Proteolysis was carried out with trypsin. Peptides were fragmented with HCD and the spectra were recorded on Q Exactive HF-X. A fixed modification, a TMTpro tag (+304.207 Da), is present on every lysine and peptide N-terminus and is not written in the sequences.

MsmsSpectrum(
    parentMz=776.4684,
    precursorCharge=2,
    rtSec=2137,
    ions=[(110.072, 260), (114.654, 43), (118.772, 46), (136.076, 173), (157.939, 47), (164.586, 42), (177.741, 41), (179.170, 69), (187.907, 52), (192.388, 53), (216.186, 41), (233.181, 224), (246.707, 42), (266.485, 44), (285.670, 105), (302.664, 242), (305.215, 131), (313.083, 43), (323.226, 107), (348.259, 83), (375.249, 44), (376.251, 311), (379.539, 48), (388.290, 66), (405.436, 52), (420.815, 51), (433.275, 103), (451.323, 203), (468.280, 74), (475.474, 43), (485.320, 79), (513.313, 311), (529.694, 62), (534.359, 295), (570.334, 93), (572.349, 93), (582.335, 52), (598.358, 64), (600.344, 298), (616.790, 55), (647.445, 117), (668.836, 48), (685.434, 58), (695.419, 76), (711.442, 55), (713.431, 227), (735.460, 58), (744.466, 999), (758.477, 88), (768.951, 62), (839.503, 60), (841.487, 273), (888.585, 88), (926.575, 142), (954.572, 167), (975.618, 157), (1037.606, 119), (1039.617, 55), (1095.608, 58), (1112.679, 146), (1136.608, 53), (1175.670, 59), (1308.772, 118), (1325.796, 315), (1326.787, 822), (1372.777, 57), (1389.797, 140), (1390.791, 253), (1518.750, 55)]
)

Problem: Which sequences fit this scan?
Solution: AHSIQIM(+15.99)K
Conf.: 99%

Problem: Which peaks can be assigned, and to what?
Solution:
- 110.072: immonium H
- 305.215: intact tag
- 348.259: a(1)
- 376.251: b(1)
- 451.323: y(1)
- 468.280: y(5)-17^2
- 485.320: a(2)
- 513.313: b(2)
- 534.359: y(2)-64
- 572.349: a(3)
- 582.335: b(3)-18
- 598.358: y(2)
- 600.344: b(3)
- 647.445: y(3)-64
- 685.434: a(4)
- 695.419: b(4)-18
- 711.442: y(3)
- 713.431: b(4)
- 744.466: precursor-64^2
- 839.503: y(4)
- 841.487: b(5)
- 888.585: y(5)-64
- 926.575: a(6)
- 954.572: b(6)
- 975.618: y(6)-64
- 1037.606: b(7)-64
- 1039.617: y(6)
- 1112.679: y(7)-64

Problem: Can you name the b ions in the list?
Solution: b1, b2, b3, b4, b5 and b6.

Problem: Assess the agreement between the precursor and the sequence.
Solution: The error is +7.9 ppm relative to the theoretical m/z of 776.4623.

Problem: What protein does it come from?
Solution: Large ribosomal subunit protein eL20 (Rpl18a, P62717), residues 121 to 128.